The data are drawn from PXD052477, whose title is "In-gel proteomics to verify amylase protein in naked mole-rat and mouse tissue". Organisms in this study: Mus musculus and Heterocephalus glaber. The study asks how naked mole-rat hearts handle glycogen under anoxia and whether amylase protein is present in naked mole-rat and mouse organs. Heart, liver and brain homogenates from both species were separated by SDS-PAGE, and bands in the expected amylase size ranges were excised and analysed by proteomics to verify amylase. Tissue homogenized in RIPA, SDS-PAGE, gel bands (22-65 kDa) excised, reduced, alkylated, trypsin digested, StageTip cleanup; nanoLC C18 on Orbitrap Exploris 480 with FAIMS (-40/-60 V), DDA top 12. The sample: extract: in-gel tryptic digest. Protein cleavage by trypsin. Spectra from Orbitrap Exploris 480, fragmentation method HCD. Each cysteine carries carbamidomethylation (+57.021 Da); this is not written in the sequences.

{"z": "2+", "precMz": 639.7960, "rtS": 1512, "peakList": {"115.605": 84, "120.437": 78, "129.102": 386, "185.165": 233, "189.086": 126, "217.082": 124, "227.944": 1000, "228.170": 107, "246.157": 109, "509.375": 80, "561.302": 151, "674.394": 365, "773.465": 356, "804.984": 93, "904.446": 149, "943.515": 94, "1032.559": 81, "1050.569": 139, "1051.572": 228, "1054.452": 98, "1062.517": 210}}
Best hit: SEGTDDLVTDAR (confidence 90%)
Formula: C50H83N15O24
Calculated monoisotopic mass: 1277.5735 Da
Error: +3.1 ppm
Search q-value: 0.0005
From protein: Sulfhydryl oxidase (Gfer, A0AAX6QDM3)
Observed mass: 1277.577 Da
Peak assignments: y6 = 674.39 | y10 = 1062.52 | y5 = 561.30 | y8 = 904.45 | a2 = 189.09 | b2 = 217.08 | y2 = 246.16